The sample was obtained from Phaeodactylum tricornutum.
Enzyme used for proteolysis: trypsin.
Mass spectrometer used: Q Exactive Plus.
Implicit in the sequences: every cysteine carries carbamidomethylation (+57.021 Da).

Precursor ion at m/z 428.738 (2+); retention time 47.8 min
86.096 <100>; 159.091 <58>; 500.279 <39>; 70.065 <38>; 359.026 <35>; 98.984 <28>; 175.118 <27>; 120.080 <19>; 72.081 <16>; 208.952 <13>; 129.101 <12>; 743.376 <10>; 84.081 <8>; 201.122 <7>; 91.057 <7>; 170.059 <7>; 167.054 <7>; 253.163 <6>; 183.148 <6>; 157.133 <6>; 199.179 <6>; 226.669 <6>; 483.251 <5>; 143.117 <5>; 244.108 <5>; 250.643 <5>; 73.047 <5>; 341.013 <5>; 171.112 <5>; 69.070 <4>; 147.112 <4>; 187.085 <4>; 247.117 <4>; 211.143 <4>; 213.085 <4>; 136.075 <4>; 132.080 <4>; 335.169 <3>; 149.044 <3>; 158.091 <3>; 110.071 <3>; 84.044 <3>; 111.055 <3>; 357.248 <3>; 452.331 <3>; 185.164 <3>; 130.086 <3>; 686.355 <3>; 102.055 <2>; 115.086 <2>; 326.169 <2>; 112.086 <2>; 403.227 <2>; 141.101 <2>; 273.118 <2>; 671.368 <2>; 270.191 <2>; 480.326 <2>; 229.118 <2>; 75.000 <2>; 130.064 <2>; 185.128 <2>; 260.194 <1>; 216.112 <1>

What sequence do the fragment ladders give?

A precursor at m/z 428.738 with charge 2+ means a neutral mass of 855.461 Da.

Starting from water plus a proton (19.018), the y series reads from the C-terminus:
y1 175.118: +156.100 = R
y3 403.227: +228.109 = a gap, perhaps D + L/I, or E + V, or M + P
y4 500.279: +97.052 = P
y5 686.355: +186.076 = W
y6 743.376: +57.021 = G
MH+ exceeds the last y ion by 113.09, corresponding to L/I

Sequence with mass gaps: LGWP<228.109>R. Mass does not tell L from I, so L stands for either.

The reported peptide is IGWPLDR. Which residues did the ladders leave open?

LD weighs 228.111, for the gap of 228.109.
The peptide's calculated mass is 855.460 Da.

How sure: 99%
Peak assignments:
ion	m/z
Imm-P	70.065
Imm-L/I	86.096
Imm-R-NH3	112.086
a(2)	143.117
y(1)-NH3	158.091
Imm-W	159.091
b(2)	171.112
y(1)	175.118
int PL-CO	183.148
int LD-CO	201.122
int PL	211.143
int GW-CO	216.112
int LD	229.118
int GW	244.108
y(4)²⁺	250.643
y(2)-NH3	273.118
int PLD	326.169
y(5)-NH3²⁺	335.169
y(3)	403.227
y(4)-NH3	483.251
y(4)	500.279
y(5)	686.355
y(6)	743.376